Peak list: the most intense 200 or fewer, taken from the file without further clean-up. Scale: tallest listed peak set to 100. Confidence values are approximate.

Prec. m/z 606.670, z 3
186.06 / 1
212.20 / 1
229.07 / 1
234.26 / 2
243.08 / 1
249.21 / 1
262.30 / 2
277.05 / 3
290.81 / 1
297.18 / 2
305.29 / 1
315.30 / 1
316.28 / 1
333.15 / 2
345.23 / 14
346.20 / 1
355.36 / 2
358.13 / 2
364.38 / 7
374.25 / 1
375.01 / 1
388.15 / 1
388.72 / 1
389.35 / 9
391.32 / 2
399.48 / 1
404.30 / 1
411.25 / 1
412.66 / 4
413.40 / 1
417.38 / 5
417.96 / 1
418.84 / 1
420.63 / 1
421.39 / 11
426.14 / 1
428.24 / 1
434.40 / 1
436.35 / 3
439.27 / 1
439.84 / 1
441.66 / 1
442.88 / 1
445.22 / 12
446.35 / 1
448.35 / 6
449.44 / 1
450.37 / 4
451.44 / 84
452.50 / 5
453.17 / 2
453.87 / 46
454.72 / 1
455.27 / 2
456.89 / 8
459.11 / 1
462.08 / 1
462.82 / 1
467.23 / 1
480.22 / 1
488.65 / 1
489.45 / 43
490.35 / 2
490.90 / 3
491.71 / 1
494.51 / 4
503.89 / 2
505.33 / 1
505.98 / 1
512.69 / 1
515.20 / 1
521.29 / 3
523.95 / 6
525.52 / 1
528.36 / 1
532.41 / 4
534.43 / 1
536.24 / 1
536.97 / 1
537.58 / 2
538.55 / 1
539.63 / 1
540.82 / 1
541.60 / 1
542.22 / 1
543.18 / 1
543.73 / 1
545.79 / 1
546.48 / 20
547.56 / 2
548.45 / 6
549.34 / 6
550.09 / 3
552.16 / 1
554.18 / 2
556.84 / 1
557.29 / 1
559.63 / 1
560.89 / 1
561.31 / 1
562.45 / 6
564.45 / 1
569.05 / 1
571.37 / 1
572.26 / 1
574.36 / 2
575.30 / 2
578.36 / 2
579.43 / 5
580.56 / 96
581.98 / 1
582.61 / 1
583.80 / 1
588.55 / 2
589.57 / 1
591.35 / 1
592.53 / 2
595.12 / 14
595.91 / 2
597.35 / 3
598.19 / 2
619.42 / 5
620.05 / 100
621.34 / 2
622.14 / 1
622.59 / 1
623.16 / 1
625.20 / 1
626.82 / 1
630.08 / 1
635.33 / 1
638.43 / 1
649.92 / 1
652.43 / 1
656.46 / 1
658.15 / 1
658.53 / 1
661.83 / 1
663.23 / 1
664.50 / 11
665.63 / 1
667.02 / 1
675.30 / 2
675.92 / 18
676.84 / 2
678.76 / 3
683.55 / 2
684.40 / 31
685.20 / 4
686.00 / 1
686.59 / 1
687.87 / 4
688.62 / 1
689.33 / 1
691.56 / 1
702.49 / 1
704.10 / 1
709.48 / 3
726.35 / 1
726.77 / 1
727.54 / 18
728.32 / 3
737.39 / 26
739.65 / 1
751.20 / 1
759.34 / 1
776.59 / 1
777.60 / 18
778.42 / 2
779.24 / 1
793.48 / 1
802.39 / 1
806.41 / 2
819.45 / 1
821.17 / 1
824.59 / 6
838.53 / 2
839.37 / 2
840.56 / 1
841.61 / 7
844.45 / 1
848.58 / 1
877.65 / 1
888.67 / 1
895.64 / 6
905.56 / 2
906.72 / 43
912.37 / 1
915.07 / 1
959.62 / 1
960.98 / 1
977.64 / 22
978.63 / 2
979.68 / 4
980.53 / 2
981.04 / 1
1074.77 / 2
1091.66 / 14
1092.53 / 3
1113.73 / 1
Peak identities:
  451.44 y1 +K(+304.21)
  580.56 y2 +E
  727.54 y3 +F
  364.38 y3^2
  841.61 y4 +N
  421.39 y4^2
  456.89 y5^2 +A
  436.35 b1 +(+304.21)-M
  664.50 b3 +ID
  777.60 b4 +L
  389.35 b4^2
  906.72 b5 +E
  453.87 b5^2
  977.64 b6 +A
  489.45 b6^2
  1091.66 b7 +N
  546.48 b7^2
  620.05 b8^2 +F
  684.40 b9^2 +E
  562.45 y2-H2O
  824.59 y4-NH3
  895.64 y5-NH3
  452.50 y1 M+1
  665.63 b3 M+1
  778.42 b4 M+1
  978.63 b6 M+1
  1092.53 b7 M+1
Peptide: (+304.21)-MIDLEANFEK(+304.21) [secure, 99%]
Formula: C69[13C]14H134N14[15N]4O24S; Intensity explained: 65%; Bond coverage: 8 of 9; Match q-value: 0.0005; Cleavage: one end was not made by the enzyme; Order not fixed by the main ion series: I2-D3

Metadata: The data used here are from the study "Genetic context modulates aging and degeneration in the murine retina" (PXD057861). Species: Mus musculus. The protein sample was treated with trypsin for digestion. Setup: Orbitrap Eclipse, CID. Fragment masses are of low resolution, good to about 0.5 m/z.